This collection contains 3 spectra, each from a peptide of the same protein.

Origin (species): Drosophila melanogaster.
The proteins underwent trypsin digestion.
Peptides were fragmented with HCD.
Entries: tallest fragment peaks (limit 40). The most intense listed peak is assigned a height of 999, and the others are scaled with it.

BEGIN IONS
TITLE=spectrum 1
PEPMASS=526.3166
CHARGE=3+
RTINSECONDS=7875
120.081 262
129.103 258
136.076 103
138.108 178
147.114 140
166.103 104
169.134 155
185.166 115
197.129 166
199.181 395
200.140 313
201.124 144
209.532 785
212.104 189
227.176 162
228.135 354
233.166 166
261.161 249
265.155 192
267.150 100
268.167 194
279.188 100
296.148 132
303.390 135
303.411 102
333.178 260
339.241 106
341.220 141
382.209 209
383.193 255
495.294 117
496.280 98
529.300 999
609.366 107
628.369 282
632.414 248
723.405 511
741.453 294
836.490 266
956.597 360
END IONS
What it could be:
1. ILDPGLNILVPVADK, 99%
Fragment matches:
129.103: y1-H2O
147.114: y1
199.181: a2
227.176: b2
265.155: y5++
268.167: internal PGL
333.178: y3
341.220: internal LNI
382.209: internal PGLN
383.193: internal LDPG
495.294: internal PGLNI
496.280: b5
529.300: y5
609.366: b6
628.369: y6
723.405: b7
741.453: y7
836.490: b8

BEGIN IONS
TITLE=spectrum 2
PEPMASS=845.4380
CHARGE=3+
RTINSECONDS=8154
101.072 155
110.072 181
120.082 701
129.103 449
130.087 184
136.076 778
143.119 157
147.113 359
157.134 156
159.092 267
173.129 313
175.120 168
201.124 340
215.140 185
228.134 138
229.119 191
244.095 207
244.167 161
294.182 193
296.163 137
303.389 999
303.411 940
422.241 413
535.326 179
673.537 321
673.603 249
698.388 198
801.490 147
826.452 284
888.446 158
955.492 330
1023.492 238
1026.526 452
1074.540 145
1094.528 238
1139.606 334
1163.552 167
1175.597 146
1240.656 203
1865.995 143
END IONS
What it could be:
1. SLSHLDGQNAASLTLAEQYIGAFK, 99%
Fragment matches:
101.072: imm. Q
110.072: imm. H
120.082: imm. F
129.103: y1-H2O
130.087: y1-NH3
136.076: imm. Y
147.113: y1
173.129: a2
201.124: b2
215.140: internal LT
229.119: internal LD
294.182: y2
422.241: y4
535.326: y5
698.388: y6
826.452: y7
955.492: y8
1023.492: b10
1026.526: y9
1094.528: b11
1139.606: y10
1163.552: b12-H2O
1240.656: y11

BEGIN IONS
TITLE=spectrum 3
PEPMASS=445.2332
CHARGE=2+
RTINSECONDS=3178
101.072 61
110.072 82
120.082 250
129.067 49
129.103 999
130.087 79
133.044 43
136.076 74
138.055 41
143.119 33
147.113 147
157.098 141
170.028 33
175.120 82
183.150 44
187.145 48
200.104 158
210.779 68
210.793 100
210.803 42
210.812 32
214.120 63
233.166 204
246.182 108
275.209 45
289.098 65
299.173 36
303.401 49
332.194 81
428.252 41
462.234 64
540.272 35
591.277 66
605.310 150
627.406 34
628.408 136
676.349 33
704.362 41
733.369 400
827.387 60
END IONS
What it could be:
1. GVGAC[Carbamidomethyl]LNAK, 98%
Fragment matches:
101.072: internal GA-CO
129.067: internal GA
129.103: a2
130.087: y1-NH3
133.044: imm. C(cam)
147.113: y1
157.098: b2
214.120: b3
289.098: internal GAC[Carbamidomethyl]
299.173: internal LNA
332.194: y3
428.252: y4-NH3
605.310: y5
676.349: y6
733.369: y7

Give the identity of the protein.
SD03319p (Stoml2, Q8T3K9).

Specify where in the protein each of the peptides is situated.
ILDPGLNILVPVADK (66-80), SLSHLDGQNAASLTLAEQYIGAFK (272-295), GVGACLNAK (342-350).

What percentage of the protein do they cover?
Coverage: 48 of 369 residues, 13%.